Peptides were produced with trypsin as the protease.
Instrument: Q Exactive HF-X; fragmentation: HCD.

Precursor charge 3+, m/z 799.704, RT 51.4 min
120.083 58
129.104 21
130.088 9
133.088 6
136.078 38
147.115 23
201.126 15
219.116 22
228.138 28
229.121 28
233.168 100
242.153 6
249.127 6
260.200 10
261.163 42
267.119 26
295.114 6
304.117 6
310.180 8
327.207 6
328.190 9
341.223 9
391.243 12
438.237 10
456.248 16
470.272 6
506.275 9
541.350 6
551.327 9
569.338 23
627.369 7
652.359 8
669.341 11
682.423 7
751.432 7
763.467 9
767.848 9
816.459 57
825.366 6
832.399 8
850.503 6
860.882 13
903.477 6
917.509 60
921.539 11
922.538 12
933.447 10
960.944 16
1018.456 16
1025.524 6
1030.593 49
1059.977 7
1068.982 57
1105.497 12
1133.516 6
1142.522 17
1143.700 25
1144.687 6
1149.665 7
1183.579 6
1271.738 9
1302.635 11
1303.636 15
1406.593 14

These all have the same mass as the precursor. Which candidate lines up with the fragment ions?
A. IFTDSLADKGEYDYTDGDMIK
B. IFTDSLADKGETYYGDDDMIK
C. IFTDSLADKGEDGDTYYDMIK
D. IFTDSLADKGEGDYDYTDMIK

IFTDSLADKGEDGDTYYDMIK, option C. Ion matches (b and y): 12 for A, 12 for B, 16 for C and 12 for D.

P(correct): 90%
Peak assignments:
- 120.083: immonium F
- 129.104: y1-H2O
- 130.088: y1-NH3
- 136.078: immonium Y
- 147.115: y1
- 201.126: int(SL)
- 233.168: a2
- 249.127: int(FT)
- 260.200: y2
- 261.163: b2
- 304.117: int(TDS)
- 391.243: y3
- 506.275: y4
- 669.341: y5
- 767.848: y13++
- 825.366: y14++
- 832.399: y6
- 860.882: y15++
- 933.447: y7
- 960.944: y17++
- 1018.456: y18++
- 1059.977: y19-H2O++
- 1068.982: y19++
- 1105.497: y9
- 1133.516: y20-H2O++
- 1142.522: y20++
- 1406.593: y12
Apparently also in the isolation window: EVVQLITPGTAIETK (2+), giving b2 229.121, b3 328.190, b4 456.248, b5 569.338, b6 682.423, y8 816.459, y9 917.509, y10 1030.593, y12 1271.738